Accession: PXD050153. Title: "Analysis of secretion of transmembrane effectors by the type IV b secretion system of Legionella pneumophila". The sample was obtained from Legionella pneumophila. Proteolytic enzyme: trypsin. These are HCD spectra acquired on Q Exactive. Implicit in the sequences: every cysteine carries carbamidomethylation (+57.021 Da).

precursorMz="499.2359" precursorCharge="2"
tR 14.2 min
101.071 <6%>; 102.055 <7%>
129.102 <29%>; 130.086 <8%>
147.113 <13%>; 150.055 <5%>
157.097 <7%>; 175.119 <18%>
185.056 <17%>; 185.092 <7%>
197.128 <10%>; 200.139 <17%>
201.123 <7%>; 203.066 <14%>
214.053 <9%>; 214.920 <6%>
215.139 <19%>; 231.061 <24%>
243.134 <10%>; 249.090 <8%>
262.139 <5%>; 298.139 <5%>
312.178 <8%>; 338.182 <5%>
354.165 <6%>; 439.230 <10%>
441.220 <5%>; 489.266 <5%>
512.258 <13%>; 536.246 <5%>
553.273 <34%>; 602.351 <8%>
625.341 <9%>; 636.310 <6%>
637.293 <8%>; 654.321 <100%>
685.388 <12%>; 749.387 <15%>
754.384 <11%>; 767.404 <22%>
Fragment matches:
175.119 → y(1) +R
338.182 → y(2) +Y
439.230 → y(3) +T
553.273 → y(4) +N
654.321 → y(5) +T
767.404 → y(6) +I
231.061 → b(2) +DD
536.246 → y(4)-NH3
636.310 → y(5)-H2O
637.293 → y(5)-NH3
749.387 → y(6)-H2O
203.066 → a(2)
197.128 → int(IT-H2O)
215.139 → int(IT)
Match: DDITNTYR (prob. 0.90)
Mods: none; Bond coverage: 6 of 7; Protein: ABC transporter substrate-binding protein (JBJ86_14380, A0AAN5T1Y5); Position in protein: 307-314; Neutral mass: 996.457 Da